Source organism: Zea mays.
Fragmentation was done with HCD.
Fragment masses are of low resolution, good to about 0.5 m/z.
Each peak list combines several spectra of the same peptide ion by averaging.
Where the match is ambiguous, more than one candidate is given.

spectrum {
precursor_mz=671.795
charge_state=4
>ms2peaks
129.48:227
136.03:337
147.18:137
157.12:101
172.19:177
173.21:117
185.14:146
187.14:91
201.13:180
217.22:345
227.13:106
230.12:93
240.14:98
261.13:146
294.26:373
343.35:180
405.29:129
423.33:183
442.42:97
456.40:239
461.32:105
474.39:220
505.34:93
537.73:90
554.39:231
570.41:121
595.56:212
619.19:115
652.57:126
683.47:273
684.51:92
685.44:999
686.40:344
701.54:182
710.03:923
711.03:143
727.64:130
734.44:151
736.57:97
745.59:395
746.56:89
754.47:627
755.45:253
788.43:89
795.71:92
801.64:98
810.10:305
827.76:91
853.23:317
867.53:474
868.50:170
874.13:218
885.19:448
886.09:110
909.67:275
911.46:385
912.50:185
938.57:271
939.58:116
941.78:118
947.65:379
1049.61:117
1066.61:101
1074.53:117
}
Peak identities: 685.44 b5 | 710.03 b11^2+ | 754.47 y6 | 867.53 y7 | 745.59 b12^2+ | 911.46 b7 | 294.26 y2 or b2 | 686.40 b5 iso1 | 136.03 imm. Y | 810.10 b13^2+ | 909.67 b15^2+ | 683.47 y5 | 938.57 y8 | 755.45 y6 iso1 | 456.40 b7^2+ | 554.39 y4 | 874.13 b14^2+ | 595.56 b9^2+ | 912.50 b7 iso1 | 423.33 y3 or b3 | 343.35 b5^2+ | 868.50 y7 iso1 | 147.18 y1 | 405.29 b3-H2O or y3-H2O | 652.57 b10^2+ | 570.41 b4 | 1074.53 b8 | 939.58 y8 iso1 | 1066.61 y9 | 684.51 y5 iso1
Proposed peptides:
#1 RHEFDPEYDNDAEQALAEMEFK | high, 99%
PTMs: none | Calculated mass: 2683.1497 Da | Intensity explained: 63% | Order taken from the database: R1-F4, P6-E7, M19-F21